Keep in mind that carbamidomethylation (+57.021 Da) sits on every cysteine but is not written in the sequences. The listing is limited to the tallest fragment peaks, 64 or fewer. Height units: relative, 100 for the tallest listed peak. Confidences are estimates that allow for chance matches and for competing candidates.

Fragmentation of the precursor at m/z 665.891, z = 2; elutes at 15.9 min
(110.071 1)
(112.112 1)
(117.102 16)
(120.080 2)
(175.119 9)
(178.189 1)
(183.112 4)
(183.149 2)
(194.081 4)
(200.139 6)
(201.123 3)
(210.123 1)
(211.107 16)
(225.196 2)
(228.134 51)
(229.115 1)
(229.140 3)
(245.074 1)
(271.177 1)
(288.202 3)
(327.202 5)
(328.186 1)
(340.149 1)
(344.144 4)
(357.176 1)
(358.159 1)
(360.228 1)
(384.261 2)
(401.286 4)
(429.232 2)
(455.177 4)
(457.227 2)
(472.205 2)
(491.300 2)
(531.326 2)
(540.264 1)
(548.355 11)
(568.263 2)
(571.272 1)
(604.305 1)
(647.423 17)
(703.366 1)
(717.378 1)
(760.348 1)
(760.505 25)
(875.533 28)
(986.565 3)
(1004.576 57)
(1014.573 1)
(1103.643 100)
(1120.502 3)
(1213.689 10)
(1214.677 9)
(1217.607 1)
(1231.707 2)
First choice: VQVEDIVFLIR
P(correct): 0.99
Calculated monoisotopic mass: 1329.7656 Da
Precursor neutral mass: 1329.767 Da
Order not shown by the fragments: none
Fragment matches:
(110.071 1) = none
(112.112 1) = none
(117.102 16) = none
(120.080 2) = F immonium
(175.119 9) = y1
(178.189 1) = none
(183.112 4) = none
(183.149 2) = none
(194.081 4) = none
(200.139 6) = a2
(201.123 3) = none
(210.123 1) = b2-H2O
(211.107 16) = b2-NH3
(225.196 2) = none
(228.134 51) = b2
(229.115 1) = none
(229.140 3) = none
(245.074 1) = internal-ED
(271.177 1) = y2-NH3
(288.202 3) = y2
(327.202 5) = b3
(328.186 1) = internal-DIV
(340.149 1) = internal-EDI-H2O
(344.144 4) = internal-VED
(357.176 1) = internal-QVE
(358.159 1) = internal-EDI
(360.228 1) = internal-IVF
(384.261 2) = y3-NH3
(401.286 4) = y3
(429.232 2) = none
(455.177 4) = none
(457.227 2) = internal-VEDI
(472.205 2) = internal-QVED
(491.300 2) = none
(531.326 2) = y4-NH3
(540.264 1) = none
(548.355 11) = y4
(568.263 2) = none
(571.272 1) = b5
(604.305 1) = none
(647.423 17) = y5
(703.366 1) = none
(717.378 1) = none
(760.348 1) = none
(760.505 25) = y6
(875.533 28) = y7
(986.565 3) = y8-H2O
(1004.576 57) = y8
(1014.573 1) = none
(1103.643 100) = y9
(1120.502 3) = none
(1213.689 10) = y10-H2O
(1214.677 9) = y10-NH3
(1217.607 1) = none
(1231.707 2) = y10

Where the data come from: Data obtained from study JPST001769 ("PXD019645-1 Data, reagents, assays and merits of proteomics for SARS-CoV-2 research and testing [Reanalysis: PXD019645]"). Proteolysis: trypsin. Mass spectrometer used: Orbitrap Fusion Lumos.